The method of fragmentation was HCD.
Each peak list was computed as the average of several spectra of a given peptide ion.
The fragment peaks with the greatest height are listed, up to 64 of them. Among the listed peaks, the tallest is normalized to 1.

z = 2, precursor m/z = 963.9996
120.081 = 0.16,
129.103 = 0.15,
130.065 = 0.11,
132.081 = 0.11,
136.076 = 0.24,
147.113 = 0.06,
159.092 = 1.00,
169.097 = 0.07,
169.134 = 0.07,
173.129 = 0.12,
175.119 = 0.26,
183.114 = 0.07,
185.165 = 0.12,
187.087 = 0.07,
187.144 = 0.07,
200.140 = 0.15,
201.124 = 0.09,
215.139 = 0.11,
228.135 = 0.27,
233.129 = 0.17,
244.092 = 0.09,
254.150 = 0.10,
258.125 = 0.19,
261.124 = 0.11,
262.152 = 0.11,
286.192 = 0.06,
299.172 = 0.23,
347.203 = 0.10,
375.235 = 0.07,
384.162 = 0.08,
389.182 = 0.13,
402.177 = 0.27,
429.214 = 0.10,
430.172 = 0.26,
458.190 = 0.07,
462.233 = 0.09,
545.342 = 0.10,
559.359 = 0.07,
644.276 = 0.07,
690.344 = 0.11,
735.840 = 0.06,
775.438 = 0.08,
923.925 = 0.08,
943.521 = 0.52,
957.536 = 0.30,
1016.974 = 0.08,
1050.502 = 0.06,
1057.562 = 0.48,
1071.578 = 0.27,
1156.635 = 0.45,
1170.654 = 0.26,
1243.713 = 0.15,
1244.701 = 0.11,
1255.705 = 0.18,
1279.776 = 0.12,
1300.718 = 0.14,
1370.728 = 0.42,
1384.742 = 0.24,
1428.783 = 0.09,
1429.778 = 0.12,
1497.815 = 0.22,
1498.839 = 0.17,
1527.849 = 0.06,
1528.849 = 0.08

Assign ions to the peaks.
y1 +R: 175.119
y2 +S: 262.152
y3 +I: 375.235
y5 +AV: 545.342
y7 +TE: 775.438
y9 +PA: 943.521
y10 +N: 1057.562
y11 +V: 1156.635
y12 +V: 1255.705
y13 +D: 1370.728
y14 +I[+14.0157]: 1497.815
b3 +GDA: 244.092
b4 +W: 430.172
a4: 402.177
internal PA: 169.097
internal IS-CO: 173.129
internal IS-H2O: 183.114
internal IS: 201.124
internal AW: 258.125
internal WI[+14.0157]D: 429.214
Imm-W: 159.092
y14 isotope: 1498.839

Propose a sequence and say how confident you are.
  GDAWI[+14.0157]DVVNPATEAVISR [0.99]

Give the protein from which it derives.
Lactaldehyde dehydrogenase (aldA, P25553), residues 20 to 37.